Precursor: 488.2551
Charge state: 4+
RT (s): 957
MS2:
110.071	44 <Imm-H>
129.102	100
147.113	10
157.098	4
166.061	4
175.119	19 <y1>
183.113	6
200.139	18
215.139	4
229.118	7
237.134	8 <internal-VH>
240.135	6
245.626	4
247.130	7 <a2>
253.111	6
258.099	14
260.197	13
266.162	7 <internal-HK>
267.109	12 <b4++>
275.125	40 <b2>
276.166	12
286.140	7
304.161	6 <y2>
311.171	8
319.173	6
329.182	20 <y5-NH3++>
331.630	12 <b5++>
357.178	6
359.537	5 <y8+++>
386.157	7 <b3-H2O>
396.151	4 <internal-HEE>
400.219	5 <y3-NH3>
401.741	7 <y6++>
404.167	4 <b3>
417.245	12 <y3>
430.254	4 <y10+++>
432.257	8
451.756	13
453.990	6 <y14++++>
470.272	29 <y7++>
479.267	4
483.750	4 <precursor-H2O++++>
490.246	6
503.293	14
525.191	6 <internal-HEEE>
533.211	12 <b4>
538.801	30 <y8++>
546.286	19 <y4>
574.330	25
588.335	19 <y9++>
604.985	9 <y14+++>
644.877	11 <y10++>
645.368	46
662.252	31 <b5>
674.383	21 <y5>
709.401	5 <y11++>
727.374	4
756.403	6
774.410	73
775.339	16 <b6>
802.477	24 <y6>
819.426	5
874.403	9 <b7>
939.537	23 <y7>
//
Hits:
1) HHEEEIVHHKKEIER (0.99)
Modifications: none; Molecular formula: C84H132N28O26; Calculated monoisotopic mass: 1948.9868 Da; Precursor mass error: +2.3 ppm; Protein match: ATPase inhibitor, mitochondrial (ATP5IF1, Q9UII2); Taxon: Homo sapiens; Residues the ladder does not order: none

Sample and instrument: Biological source: Homo sapiens. Conditions of this sample: clinical group: histologically normal; time: adult; material: frontal cortex; extract: basic reversed-phase peptide fractionation; method: basic reversed-phase fractionation, LTQ Orbitrap Elite; fraction: 06. Enzyme used for proteolysis: trypsin. Tandem mass spectra were obtained by HCD.